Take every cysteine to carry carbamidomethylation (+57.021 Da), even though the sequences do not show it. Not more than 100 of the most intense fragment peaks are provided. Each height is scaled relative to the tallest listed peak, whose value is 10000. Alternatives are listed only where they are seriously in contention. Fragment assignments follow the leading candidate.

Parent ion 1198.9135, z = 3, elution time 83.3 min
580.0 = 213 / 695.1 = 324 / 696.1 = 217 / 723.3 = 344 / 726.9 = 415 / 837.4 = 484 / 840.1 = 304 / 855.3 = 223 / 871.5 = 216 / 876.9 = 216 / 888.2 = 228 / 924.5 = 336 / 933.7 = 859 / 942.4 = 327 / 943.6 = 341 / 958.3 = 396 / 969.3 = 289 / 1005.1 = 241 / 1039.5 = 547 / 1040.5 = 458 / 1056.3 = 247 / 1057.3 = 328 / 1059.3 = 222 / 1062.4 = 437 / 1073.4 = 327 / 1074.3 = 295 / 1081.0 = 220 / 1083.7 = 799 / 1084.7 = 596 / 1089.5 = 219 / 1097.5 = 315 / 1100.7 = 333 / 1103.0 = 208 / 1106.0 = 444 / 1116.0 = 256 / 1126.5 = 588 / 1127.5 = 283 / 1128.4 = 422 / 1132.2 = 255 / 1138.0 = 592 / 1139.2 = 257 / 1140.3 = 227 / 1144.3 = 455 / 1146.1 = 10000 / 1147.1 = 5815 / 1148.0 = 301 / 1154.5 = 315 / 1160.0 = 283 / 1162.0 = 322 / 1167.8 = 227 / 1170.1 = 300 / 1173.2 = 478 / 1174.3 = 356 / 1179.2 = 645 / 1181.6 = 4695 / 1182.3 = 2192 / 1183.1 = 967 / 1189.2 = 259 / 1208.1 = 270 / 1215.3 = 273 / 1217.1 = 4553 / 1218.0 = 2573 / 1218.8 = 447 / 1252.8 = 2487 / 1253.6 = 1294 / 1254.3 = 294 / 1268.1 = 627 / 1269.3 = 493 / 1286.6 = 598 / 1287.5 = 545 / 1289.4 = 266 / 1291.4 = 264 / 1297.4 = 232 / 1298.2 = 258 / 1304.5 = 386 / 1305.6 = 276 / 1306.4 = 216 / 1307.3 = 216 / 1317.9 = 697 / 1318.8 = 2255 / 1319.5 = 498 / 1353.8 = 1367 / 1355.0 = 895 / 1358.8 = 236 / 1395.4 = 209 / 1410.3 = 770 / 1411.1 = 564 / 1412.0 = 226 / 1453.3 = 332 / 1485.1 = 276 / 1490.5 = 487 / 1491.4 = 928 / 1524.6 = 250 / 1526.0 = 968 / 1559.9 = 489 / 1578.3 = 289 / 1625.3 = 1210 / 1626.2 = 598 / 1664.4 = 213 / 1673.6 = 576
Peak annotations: 1126.5 = y9, 933.7 = y16²⁺, 1146.1 = y20²⁺, 1181.6 = y21²⁺ +A, 1217.1 = y22²⁺ +A, 1252.8 = y23²⁺ +A, 1353.8 = y25²⁺ +AM, 1526.0 = y28²⁺ +ACL, 1304.5 = b14, 1127.5 = y9 M+1, 1305.6 = b14 M+1
Best match: SASTPTACLAMAAAPDNVNSVLNVIANMQQQNHR (high)
Modifications: only the fixed ones
Calculated monoisotopic mass: 3593.7137 Da
Matched intensity: 36%
Residues the ladder does not order: S1-T6, A7-L9, A10-M11, P15-V18, N19-I25, A26-R34

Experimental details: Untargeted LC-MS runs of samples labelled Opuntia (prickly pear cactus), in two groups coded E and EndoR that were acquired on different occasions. Proteins were cut into peptides with trypsin. MS2 fragmentation method: CID. Fragments were measured at unit resolution, so match them within 0.5 m/z.